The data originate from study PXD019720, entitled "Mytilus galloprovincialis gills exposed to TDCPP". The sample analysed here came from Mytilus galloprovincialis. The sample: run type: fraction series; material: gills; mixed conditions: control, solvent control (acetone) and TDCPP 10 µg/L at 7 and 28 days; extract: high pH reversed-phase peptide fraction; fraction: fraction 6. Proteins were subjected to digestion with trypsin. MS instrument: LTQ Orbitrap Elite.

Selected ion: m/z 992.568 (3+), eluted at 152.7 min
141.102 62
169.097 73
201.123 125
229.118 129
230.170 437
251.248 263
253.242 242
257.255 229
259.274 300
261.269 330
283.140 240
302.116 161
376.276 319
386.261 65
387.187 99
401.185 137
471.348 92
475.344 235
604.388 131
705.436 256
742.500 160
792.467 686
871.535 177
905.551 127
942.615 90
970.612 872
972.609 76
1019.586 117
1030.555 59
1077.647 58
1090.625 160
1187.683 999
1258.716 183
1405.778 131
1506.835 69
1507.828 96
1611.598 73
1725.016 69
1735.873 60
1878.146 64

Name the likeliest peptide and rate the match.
{"VETGIIK(tmt)P(ox)GMVVTFAPANISTEVK(tmt)": "85%", "VETGIIK(tmt)PGM(ox)VVTFAPANISTEVK(tmt)": "15%"}
Too few site-determining ions to place the modification firmly.

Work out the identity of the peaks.
y1+	376.276
y2+	475.344
y3+	604.388
y4+	705.436
y5+	792.467
y6+	905.551
y7+	1019.586
y8+	1090.625
y9+	1187.683
y10+	1258.716
y11+	1405.778
y12+	1506.835
b2+	229.118
b4+	387.187
b7+	970.612
a2+	201.123
a7+	942.615
int AP-CO	141.102
int AP	169.097
int PAN	283.140
int P(ox)GM	302.116
int P(ox)GMV	401.185
int IK(tmt)	471.348
whole tag	230.170
y12+ 13C	1507.828

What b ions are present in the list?
b2, b4 and b7.